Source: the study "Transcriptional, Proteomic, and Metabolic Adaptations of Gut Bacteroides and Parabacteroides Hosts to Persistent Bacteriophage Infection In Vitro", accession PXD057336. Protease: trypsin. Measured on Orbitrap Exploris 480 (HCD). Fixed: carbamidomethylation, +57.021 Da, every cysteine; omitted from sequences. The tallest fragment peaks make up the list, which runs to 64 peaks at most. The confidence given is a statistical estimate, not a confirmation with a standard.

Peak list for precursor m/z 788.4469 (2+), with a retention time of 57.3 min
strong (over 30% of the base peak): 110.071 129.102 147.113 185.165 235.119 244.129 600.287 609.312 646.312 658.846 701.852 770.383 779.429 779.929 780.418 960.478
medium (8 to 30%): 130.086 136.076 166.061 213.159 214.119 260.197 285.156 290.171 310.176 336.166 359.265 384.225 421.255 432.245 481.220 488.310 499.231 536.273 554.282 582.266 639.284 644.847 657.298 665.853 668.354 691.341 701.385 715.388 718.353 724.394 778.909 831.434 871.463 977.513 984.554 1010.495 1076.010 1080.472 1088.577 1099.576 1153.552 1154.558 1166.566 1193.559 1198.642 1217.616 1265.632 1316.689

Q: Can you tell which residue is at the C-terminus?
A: The residue is lysine (K).

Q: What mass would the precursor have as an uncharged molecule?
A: By the relation M = (m/z − 1.00728) × 2, M is 1574.879 Da.

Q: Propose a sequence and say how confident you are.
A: AFRDVELEKEVLK 90%

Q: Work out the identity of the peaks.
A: y1-H2O = 129.102, y1-NH3 = 130.086, y1 = 147.113, y2 = 260.197, y3 = 359.265, y7-NH3 2+ = 421.255, y4 = 488.310, b9-NH3 2+ = 536.273, b10 2+ = 609.312, b11 2+ = 658.846, b12 2+ = 715.388, b6 = 718.353, prec-H2O 2+ = 779.429, prec-NH3 2+ = 779.929, b7 = 831.434, b8 = 960.478, b9 = 1088.577, b10 = 1217.616, b11 = 1316.689

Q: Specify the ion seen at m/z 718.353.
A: The peak at m/z 718.353 is the ion b6, which here means the first 6 residues (AFRDVE), charge 1+.